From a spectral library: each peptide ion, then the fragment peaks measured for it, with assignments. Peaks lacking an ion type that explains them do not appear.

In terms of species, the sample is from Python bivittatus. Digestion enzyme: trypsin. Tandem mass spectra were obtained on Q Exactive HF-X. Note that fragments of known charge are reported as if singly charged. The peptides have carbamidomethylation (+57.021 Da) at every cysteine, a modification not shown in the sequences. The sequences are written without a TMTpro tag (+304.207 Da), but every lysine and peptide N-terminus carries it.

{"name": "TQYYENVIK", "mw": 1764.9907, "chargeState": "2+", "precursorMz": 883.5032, "productMz": [136.0757, 305.2142, 378.2672, 406.2618, 451.3197, 506.3251, 516.3101, 534.3204, 564.4039, 663.4719, 669.3886, 697.3842, 777.5150, 832.4507, 860.4463, 874.4991, 906.5565, 961.4917, 989.4899, 1069.6218, 1075.5425, 1103.5316, 1174.6051, 1202.6014, 1232.6857, 1315.6844, 1343.7058, 1360.7445, 1765.9941], "height": [4, 21, 4, 20, 72, 3, 3, 20, 30, 9, 11, 23, 17, 6, 17, 4, 12, 3, 19, 13, 4, 39, 7, 39, 7, 23, 3, 4, 100], "annotation": ["Y immonium", "cleaved tag", "a1", "b1", "y1", "a2", "b2-H2O", "b2", "y2", "y3", "a3", "b3", "y4", "a4", "b4", "precursor-H2O++", "y5", "a5", "b5", "y6", "a6", "b6", "a7", "b7", "y7", "b8", "y8-NH3", "y8", "precursor"]}
Certainty: 99%

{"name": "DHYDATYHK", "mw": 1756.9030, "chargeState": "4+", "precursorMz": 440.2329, "productMz": [110.0717, 136.0757, 159.0765, 187.0715, 270.1085, 270.1485, 273.1345, 279.0975, 288.1190, 294.6929, 301.1297, 305.2143, 350.1346, 420.2415, 426.7476, 451.3201, 529.3054, 539.2901, 557.3004, 588.3790, 720.3633, 751.4417, 817.3791, 835.3904, 888.4199, 906.4273, 923.5266, 989.4639, 1007.4748, 1038.5530, 1201.6179, 1338.6768], "height": [100, 56, 1, 2, 3, 2, 2, 5, 2, 18, 4, 13, 2, 40, 2, 37, 20, 3, 36, 13, 5, 8, 4, 40, 2, 13, 3, 21, 4, 4, 2, 1], "annotation": ["H immonium", "Y immonium", "int(DA-CO)", "int(DA)", "int(DAT-H2O)", "b2-H2O++", "int(HY-CO)", "int(YD)", "int(DAT)", "y2++", "int(HY)", "cleaved tag", "int(YDA)", "b1", "y4++", "y1", "a2", "b2-H2O", "b2", "y2", "b3", "y3", "b4-H2O", "b4", "b5-H2O", "b5", "y5", "b6-H2O", "b6", "y6", "y7", "y8"]}
Certainty: 99%

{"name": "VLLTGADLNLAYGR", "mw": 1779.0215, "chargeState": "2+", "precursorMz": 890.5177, "productMz": [136.0757, 175.1190, 232.1404, 305.2144, 376.2879, 395.2036, 404.2830, 517.3675, 579.3256, 630.4514, 676.3425, 693.3672, 731.4991, 788.5209, 806.4525, 859.5581, 921.4786, 974.5842, 1049.5364, 1150.5853, 1201.7130, 1263.6703, 1314.7979, 1376.7544, 1780.0291], "height": [10, 9, 3, 19, 18, 3, 40, 22, 3, 14, 3, 3, 6, 3, 49, 3, 4, 13, 12, 20, 4, 16, 6, 31, 100], "annotation": ["Y immonium", "y1", "y2", "cleaved tag", "a1", "y3", "b1", "b2", "y5", "b3", "y6-NH3", "y6", "b4", "b5", "y7", "b6", "y8", "b7", "y10", "y11", "b9", "y12", "b10", "y13", "precursor"]}
Certainty: 99%

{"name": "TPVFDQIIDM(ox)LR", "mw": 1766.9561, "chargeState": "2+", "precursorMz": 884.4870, "productMz": [120.0811, 175.1191, 271.1788, 288.2032, 305.2145, 371.2401, 378.2672, 406.2622, 435.2383, 459.2245, 602.3834, 700.3686, 749.4519, 840.4936, 864.4791, 904.4896, 955.5199, 992.5369, 1102.5889, 1105.6235, 1201.6636, 1218.7083, 1298.7112, 1333.7310, 1362.7094, 1767.9615], "height": [8, 22, 6, 6, 21, 50, 19, 95, 18, 5, 19, 7, 8, 43, 25, 13, 9, 15, 14, 11, 6, 5, 100, 13, 29, 65], "annotation": ["F immonium", "y1", "y2-NH3", "y2", "cleaved tag", "y3-CH4SO", "a1", "b1", "y3", "int(PVFD)", "b3", "int(PVFDQI)", "b4", "y7-CH4SO", "b5", "y7", "y8-CH4SO", "b6", "y9-CH4SO", "b7", "y10-CH4SO", "b8", "y11-CH4SO", "b9", "y11", "precursor"]}
Certainty: 99%